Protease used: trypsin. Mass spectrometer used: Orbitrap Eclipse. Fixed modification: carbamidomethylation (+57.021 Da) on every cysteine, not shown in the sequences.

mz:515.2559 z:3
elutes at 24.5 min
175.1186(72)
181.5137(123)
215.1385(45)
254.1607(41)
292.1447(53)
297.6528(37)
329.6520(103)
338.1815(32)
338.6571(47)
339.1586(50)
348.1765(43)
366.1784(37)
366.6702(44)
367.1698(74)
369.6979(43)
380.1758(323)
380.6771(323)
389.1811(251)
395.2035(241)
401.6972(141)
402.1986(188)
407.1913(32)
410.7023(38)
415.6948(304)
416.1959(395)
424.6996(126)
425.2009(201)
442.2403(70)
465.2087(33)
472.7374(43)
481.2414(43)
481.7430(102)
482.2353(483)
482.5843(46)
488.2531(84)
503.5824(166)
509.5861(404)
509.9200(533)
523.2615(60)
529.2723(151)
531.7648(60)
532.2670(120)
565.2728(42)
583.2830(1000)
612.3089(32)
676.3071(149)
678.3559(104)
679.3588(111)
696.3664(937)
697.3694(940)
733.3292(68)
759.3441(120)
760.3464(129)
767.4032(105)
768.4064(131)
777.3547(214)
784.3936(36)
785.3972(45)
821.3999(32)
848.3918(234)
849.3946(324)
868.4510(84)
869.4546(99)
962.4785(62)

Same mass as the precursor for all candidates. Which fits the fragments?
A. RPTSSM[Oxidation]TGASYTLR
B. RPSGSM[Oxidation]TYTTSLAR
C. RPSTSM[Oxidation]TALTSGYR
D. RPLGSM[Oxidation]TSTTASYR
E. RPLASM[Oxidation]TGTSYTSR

Candidate C: RPSTSM[Oxidation]TALTSGYR.

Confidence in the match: confident, 99%
Annotated peaks: 175.12 [y1], 215.14 [LT internal], 254.16 [b2], 292.14 [y5^2], 329.65 [b6-18^2], 338.18 [y2], 338.66 [b6^2], 380.18 [b7-18^2], 389.18 [b7^2], 395.20 [y3], 415.69 [b8-18^2], 424.70 [b8^2], 442.24 [b4], 465.21 [y4-17], 481.24 [b9^2], 482.24 [y4], 529.27 [b5], 531.76 [b10^2], 565.27 [y5-18], 583.28 [y5], 612.31 [b6-64], 676.31 [b6], 678.36 [y6-18], 696.37 [y6], 759.34 [b7-18], 767.40 [y7], 777.35 [b7], 784.39 [b8-64], 848.39 [b8], 868.45 [y8]